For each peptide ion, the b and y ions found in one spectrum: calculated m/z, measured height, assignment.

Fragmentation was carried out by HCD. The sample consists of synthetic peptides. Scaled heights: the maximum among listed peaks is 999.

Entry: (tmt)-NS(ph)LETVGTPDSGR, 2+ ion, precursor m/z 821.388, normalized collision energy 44
175.1190 / 360 [y1]
232.1404 / 50 [y2]
319.1725 / 999 [y3]
344.2131 / 290 [b1]
434.1994 / 30 [y4]
531.2521 / 120 [y5]
632.2998 / 20 [y6]
689.3213 / 60 [y7]
753.3381 / 20 [b4]
788.3897 / 30 [y8]
889.4374 / 50 [y9]
1018.4800 / 20 [y10]
1131.5641 / 20 [y11]

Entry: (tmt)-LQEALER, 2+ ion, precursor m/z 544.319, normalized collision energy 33
175.1190 / 999 [y1]
304.1616 / 20 [y2]
343.2543 / 230 [b1]
417.2456 / 30 [y3]
471.3128 / 180 [b2]
488.2827 / 320 [y4]
600.3555 / 500 [b3]
617.3253 / 90 [y5]
671.3926 / 719 [b4]
745.3839 / 300 [y6]
784.4766 / 609 [b5]
913.5192 / 669 [b6]

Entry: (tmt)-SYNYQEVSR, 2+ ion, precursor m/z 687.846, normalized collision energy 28
175.1190 / 829 [y1]
262.1510 / 130 [y2]
317.2022 / 519 [b1]
361.2194 / 829 [y3]
480.2656 / 240 [b2]
490.2620 / 130 [y4]
594.3085 / 509 [b3]
618.3206 / 140 [y5]
757.3718 / 400 [b4]
781.3839 / 180 [y6]
885.4304 / 390 [b5]
895.4268 / 250 [y7]
1014.4730 / 999 [b6]
1058.4901 / 310 [y8]
1113.5414 / 330 [b7]
1200.5735 / 350 [b8]

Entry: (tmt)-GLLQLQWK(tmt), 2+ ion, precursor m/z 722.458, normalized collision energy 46
287.1917 / 859 [b1]
376.2757 / 450 [y1]
400.2757 / 999 [b2]
513.3598 / 749 [b3]
562.3550 / 350 [y2]
641.4184 / 879 [b4]
690.4136 / 130 [y3]
754.5024 / 200 [b5]
803.4977 / 90 [y4]
882.5610 / 100 [b6]
931.5563 / 20 [y5]
1044.6404 / 10 [y6]

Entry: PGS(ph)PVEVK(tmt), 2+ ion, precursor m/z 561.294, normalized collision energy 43
155.0815 / 210 [b2]
322.0799 / 330 [b3]
376.2757 / 929 [y1]
400.7576 / 40 [y5^2+]
475.3441 / 779 [y2]
604.3867 / 999 [y3]
703.4551 / 330 [y4]
800.5079 / 170 [y5]

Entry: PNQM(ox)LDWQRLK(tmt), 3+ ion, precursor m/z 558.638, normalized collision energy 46
212.1030 / 500 [b2]
323.2341 / 60 [y3^2+]
340.1616 / 110 [b3]
376.2757 / 999 [y1]
387.2634 / 110 [y4^2+]
480.3030 / 859 [y5^2+]
487.1969 / 40 [b4]
489.3598 / 490 [y2]
537.8165 / 190 [y6^2+]
594.3585 / 180 [y7^2+]
645.4609 / 20 [y3]
773.5195 / 40 [y4]
959.5988 / 90 [y5]
1074.6257 / 40 [y6]
1187.7098 / 40 [y7]

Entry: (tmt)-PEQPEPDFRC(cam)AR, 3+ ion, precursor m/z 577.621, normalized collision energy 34
175.1190 / 30 [y1]
355.1818 / 999 [y5^2+]
406.1867 / 20 [y3]
456.2656 / 70 [b2]
461.2216 / 250 [y7^2+]
574.2693 / 20 [y9^2+]
584.3242 / 120 [b3]
638.2986 / 20 [y10^2+]
778.8719 / 10 [b11^2+]
810.4195 / 60 [b5]
1022.4992 / 80 [b7]

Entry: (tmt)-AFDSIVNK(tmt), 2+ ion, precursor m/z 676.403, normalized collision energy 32
301.2073 / 589 [b1]
376.2757 / 360 [y1]
448.2757 / 220 [b2]
490.3187 / 420 [y2]
563.3027 / 999 [b3]
589.3871 / 360 [y3]
650.3347 / 220 [b4]
702.4711 / 90 [y4]
763.4188 / 200 [b5]
789.5032 / 480 [y5]
862.4872 / 140 [b6]
904.5301 / 100 [y6]
976.5301 / 60 [b7]
1051.5985 / 140 [y7]

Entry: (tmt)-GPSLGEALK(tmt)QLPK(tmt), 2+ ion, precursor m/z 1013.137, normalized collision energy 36
287.1917 / 140 [b1]
376.2757 / 170 [y1]
384.2444 / 10 [b2]
471.2765 / 110 [b3]
473.3285 / 999 [y2]
584.3605 / 120 [b4]
586.4125 / 150 [y3]
592.9102 / 20 [y6^2+]
628.4288 / 60 [y7^2+]
641.3820 / 70 [b5]
656.4055 / 150 [b9^2+]
714.4711 / 80 [y4]
720.4348 / 430 [b10^2+]
721.4608 / 40 [y9^2+]
770.4246 / 170 [b6]
776.9768 / 330 [b11^2+]
778.0028 / 30 [y10^2+]
825.5032 / 20 [b12^2+]
841.4617 / 140 [b7]
870.0452 / 160 [y12^2+]
954.5458 / 140 [b8]
1071.7290 / 120 [y5]
1184.8131 / 50 [y6]
1255.8502 / 80 [y7]
1311.8037 / 180 [b9]
1384.8928 / 20 [y8]
1439.8622 / 260 [b10]
1441.9143 / 100 [y9]
1552.9463 / 240 [b11]
1554.9983 / 30 [y10]
1642.0304 / 20 [y11]
1739.0831 / 40 [y12]

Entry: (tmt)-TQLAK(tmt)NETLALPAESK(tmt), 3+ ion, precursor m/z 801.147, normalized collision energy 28
331.2179 / 40 [b1]
376.2757 / 50 [y1]
380.7238 / 220 [y5^2+]
437.2658 / 50 [y6^2+]
459.2765 / 30 [b2]
463.3078 / 140 [y2]
500.8314 / 60 [b5^2+]
557.8528 / 40 [b6^2+]
572.3605 / 20 [b3]
592.3503 / 60 [y3]
622.3741 / 200 [b7^2+]
643.3976 / 20 [b4]
663.3875 / 50 [y4]
672.8980 / 180 [b8^2+]
729.4401 / 330 [b9^2+]
760.4402 / 829 [y5]
764.9586 / 829 [b10^2+]
821.5006 / 999 [b11^2+]
873.5243 / 70 [y6]
880.0219 / 10 [y12^2+]
905.5456 / 20 [b13^2+]
915.5405 / 20 [y13^2+]
944.5614 / 50 [y7]
970.0668 / 30 [b14^2+]
972.0825 / 10 [y14^2+]
1036.1118 / 10 [y15^2+]
1057.6455 / 20 [y8]
1158.6931 / 20 [y9]

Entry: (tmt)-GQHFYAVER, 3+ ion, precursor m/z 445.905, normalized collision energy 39
175.1190 / 380 [y1]
276.6582 / 300 [b3^2+]
287.1917 / 250 [b1]
304.1616 / 50 [y2]
350.1924 / 90 [b4^2+]
403.2299 / 90 [y3]
415.2502 / 999 [b2]
431.7241 / 30 [b5^2+]
461.2325 / 10 [y7^2+]
467.2426 / 20 [b6^2+]
474.2671 / 340 [y4]
552.3091 / 380 [b3]
637.3304 / 370 [y5]
699.3776 / 10 [b4]
784.3988 / 120 [y6]